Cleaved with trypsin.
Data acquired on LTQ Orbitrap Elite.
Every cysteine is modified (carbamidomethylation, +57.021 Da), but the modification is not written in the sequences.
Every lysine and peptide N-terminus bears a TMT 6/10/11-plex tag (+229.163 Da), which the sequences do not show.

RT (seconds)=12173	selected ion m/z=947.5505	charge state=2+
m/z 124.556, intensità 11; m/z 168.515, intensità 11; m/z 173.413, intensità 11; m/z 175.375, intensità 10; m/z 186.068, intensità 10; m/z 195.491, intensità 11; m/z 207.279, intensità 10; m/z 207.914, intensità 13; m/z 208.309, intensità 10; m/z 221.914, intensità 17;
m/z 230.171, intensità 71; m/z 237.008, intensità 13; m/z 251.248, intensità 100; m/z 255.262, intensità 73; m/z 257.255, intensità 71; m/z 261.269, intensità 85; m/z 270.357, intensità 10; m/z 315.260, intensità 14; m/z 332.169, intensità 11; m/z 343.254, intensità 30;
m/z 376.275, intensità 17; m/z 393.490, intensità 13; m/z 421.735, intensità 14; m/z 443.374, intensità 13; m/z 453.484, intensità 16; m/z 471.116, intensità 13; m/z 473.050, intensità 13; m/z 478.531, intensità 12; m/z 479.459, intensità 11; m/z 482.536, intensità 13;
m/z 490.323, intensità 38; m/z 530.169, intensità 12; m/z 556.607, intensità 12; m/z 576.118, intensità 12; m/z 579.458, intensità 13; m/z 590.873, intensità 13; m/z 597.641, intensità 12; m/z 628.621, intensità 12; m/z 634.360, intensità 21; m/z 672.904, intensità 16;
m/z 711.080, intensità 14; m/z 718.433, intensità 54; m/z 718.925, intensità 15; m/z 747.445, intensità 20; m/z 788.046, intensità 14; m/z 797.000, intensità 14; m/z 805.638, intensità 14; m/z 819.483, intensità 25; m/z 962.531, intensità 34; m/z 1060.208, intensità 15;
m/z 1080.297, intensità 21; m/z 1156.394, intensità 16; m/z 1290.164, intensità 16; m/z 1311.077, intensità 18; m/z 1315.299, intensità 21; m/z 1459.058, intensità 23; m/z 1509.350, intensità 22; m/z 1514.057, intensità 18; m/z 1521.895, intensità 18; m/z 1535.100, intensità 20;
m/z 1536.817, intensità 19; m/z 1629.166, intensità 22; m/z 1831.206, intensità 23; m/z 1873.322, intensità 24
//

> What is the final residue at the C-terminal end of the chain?
Residue: lysine (K).

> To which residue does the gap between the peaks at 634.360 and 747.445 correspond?
The residue matching the gap of 113.085 is leucine or isoleucine (L/I), residue mass 113.084.

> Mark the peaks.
{"y1 +K": 376.275, "y3 +EE": 634.360, "y4 +I": 747.445, "y6 +SQ": 962.531, "b1 +L": 343.254, "b2 +F": 490.323, "b4 +LD": 718.433, "b5 +T": 819.483, "a1": 315.260, "tag ion": 230.171}

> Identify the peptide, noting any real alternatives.
LFLDTISQIEEK, almost certain, 99%

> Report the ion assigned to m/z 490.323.
m/z 490.323 is assigned as b2, that is, the first 2 residues (LF), charge 1+.

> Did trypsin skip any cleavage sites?
The peptide contains none.